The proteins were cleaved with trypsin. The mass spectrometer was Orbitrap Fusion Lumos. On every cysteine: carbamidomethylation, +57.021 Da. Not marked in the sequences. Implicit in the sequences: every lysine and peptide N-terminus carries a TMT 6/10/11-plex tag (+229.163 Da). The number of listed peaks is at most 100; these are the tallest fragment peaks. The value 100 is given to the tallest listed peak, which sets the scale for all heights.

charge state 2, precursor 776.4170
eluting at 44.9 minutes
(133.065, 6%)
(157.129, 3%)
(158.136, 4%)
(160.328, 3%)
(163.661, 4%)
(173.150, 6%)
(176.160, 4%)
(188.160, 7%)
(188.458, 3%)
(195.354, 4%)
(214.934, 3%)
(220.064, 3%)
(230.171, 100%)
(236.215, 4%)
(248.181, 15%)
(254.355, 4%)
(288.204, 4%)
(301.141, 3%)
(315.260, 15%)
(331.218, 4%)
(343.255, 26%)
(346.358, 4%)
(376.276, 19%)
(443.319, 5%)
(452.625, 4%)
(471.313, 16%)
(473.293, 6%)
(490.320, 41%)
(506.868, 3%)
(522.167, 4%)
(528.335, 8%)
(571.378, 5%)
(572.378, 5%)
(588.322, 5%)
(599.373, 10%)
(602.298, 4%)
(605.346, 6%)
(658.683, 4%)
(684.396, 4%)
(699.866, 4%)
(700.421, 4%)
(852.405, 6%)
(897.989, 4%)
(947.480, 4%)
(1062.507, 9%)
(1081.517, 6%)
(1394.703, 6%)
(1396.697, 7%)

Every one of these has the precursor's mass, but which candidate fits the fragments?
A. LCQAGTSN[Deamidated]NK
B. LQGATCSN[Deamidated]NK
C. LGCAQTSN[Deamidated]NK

The answer is B, LQGATCSN[Deamidated]NK. Matching the b and y ions to the spectrum gives 6 for A, 12 for B and 6 for C.

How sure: very high
Peak assignments: intact tag (230.171), y2 (490.320), b1 (343.255), y1 (376.276), b2 (471.313), a1 (315.260), b4 (599.373), b8 (1062.507), b3 (528.335), y3 (605.346), y2-NH3 (473.293), y8 (1081.517), y5 (852.405), a2 (443.319), a4 (571.378), y3-NH3 (588.322), b7 (947.480), b5 (700.421)